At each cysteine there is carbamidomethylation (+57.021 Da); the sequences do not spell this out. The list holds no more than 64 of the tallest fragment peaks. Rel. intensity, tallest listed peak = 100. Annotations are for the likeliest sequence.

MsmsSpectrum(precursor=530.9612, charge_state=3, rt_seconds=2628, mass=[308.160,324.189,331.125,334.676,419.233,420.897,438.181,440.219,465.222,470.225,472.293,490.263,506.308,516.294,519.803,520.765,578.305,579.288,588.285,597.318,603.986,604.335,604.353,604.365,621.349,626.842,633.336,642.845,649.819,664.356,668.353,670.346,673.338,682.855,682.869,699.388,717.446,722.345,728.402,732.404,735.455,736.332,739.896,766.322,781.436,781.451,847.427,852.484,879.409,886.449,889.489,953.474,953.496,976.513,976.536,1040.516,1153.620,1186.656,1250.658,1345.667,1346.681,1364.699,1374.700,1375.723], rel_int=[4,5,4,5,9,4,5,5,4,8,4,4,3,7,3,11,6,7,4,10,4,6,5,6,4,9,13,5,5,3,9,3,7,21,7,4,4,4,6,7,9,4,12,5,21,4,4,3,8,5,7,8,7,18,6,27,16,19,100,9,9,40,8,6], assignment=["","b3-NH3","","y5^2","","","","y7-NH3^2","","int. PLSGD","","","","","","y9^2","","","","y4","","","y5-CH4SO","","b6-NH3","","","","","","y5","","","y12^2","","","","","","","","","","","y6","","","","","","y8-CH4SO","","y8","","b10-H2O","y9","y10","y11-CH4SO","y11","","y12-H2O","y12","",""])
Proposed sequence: LLNPLSGDLAFM(+15.99)RK [0.99]
Mods: oxidation on M12
Calculated monoisotopic mass: 1589.8599 Da
Precursor mass error: +1.1 ppm
Matched intensity: 56%
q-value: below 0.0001
Observed mass: 1589.862 Da
Residues whose order the peaks leave open: G7-D8, F11-K14

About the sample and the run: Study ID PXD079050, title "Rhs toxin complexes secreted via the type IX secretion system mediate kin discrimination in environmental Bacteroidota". The sample was obtained from Chryseobacterium nematophagum. Recorded for this sample: material: culture supernatant (secreted proteins); time: overnight culture; extract: TCA precipitation. The peptides result from digestion with trypsin. Analysis was carried out on timsTOF HT.